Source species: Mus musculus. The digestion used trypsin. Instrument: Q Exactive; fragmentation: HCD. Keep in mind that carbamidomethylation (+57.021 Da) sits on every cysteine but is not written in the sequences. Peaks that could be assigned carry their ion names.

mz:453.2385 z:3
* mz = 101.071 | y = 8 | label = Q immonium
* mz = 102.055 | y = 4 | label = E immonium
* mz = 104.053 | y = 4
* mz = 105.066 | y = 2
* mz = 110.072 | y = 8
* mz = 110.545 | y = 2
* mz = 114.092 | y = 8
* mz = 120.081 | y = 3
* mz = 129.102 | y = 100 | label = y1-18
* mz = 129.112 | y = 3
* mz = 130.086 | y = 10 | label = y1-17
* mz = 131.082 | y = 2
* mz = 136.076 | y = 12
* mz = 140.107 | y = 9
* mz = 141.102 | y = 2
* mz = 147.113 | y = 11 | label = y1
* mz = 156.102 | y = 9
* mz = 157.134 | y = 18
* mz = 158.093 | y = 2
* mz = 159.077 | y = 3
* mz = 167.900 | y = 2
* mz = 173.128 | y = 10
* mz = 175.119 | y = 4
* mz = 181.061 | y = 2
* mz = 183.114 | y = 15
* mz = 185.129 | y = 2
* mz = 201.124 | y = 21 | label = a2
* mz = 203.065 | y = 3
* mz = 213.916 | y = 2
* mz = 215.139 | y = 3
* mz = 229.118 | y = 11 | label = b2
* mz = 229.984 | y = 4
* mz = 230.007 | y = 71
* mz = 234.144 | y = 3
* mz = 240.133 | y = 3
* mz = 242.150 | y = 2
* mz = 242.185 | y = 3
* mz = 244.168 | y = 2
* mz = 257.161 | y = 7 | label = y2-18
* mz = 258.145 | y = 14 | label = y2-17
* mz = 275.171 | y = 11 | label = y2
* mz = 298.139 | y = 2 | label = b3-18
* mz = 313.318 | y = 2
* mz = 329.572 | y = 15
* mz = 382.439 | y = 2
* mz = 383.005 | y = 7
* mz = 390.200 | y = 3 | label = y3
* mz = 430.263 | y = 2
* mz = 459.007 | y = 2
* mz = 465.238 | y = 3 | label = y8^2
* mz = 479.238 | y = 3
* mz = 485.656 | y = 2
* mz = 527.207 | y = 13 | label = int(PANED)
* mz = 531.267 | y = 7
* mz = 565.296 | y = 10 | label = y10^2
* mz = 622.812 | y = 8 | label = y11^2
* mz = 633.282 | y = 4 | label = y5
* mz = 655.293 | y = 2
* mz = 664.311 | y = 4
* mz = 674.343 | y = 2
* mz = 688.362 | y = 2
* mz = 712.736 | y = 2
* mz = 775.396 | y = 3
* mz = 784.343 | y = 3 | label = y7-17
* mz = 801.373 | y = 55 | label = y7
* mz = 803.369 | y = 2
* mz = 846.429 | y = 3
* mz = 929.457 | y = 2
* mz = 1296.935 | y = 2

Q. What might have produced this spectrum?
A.
* LDSLKPANEDQK | 99%

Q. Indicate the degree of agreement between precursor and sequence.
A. Taking 453.2368 as the calculated m/z, the error equals +3.8 ppm.

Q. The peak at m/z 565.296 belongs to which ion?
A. That's y10^2 at m/z 565.296, in other words the last 10 residues (SLKPANEDQK), charge 2+.

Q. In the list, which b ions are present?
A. b2.